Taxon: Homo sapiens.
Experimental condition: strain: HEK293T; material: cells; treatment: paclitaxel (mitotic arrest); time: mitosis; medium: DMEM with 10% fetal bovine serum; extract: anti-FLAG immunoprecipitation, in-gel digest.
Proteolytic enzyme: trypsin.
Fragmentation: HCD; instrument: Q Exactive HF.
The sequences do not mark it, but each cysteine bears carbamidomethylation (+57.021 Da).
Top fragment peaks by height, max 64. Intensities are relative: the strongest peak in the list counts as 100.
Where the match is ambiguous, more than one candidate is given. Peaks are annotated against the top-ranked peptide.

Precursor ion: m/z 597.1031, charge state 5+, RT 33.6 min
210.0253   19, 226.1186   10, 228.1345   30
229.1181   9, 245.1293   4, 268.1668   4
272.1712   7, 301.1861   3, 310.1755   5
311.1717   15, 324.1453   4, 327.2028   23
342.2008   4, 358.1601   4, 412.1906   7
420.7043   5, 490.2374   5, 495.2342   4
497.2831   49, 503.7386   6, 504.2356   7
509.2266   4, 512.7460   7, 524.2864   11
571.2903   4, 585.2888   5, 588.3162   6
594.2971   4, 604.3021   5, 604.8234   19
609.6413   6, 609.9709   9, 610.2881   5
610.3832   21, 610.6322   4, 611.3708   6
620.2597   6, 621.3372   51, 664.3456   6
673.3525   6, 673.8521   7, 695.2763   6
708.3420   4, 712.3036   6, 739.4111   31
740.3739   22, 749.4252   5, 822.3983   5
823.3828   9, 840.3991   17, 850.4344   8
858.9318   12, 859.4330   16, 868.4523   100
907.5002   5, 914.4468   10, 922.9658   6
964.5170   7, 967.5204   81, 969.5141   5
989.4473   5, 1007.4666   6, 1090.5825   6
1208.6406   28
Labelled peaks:
311.1717 y(5)++
327.2028 internal-KPT
412.1906 b(7)-NH3++
420.7043 b(7)++
503.7386 b(9)-H2O++
504.2356 b(9)-NH3++
509.2266 internal-GQWH
512.7460 b(9)++
524.2864 y(4)
588.3162 internal-PFTNK
594.2971 b(5)-NH3
604.3021 y(5)-NH3
604.8234 y(10)++
621.3372 y(5)
664.3456 y(11)-H2O++
673.3525 y(11)++
673.8521 y(11)++ M+1
708.3420 b(6)-H2O
712.3036 internal-PFHTDN
749.4252 y(6)
822.3983 b(7)-H2O
823.3828 b(7)-NH3
840.3991 b(7)
858.9318 y(14)++
859.4330 y(14)++ M+1
914.4468 y(15)-NH3++
922.9658 y(15)++
964.5170 y(8)
1007.4666 b(9)-NH3
1208.6406 y(10)
Assignment: KPFHTDNPSIQGQWHPFTNKPTTFR (prob. 90%)
Mods: none; Molecular formula: C137H197N39O37; Explained intensity: 39%; Backbone bonds with an ion: 10 of 24; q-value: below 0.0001; From protein: Large ribosomal subunit protein mL43 (MRPL43, Q8N983); Precursor neutral mass: 2980.479 Da; Residues whose order the peaks leave open: K1-N7, P8-S9, G12-W14, P16-F17, T18-N19, T22-R25